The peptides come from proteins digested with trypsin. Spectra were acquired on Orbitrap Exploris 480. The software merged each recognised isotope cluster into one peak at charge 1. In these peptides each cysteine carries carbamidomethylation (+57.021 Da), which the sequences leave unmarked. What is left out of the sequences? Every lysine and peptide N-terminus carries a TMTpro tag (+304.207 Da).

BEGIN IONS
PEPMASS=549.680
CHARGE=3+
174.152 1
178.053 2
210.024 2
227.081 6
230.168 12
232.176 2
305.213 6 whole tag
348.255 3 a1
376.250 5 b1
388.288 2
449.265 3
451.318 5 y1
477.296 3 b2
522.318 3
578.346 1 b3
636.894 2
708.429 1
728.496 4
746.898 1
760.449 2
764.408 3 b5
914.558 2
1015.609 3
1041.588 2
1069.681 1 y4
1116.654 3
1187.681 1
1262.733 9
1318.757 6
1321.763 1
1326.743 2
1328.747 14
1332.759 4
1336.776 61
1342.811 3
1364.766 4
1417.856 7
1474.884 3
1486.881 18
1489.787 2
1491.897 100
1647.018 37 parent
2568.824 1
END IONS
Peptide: ATTGEKK [0.90]
Modifications: only the fixed ones
Chemical formula: C54[13C]21H130N12[15N]6O21
Share of listed intensity explained: 19%
Bonds covered: 5 of 6
Precursor neutral mass: 1646.018 Da
Order not shown by the fragments: G4-E5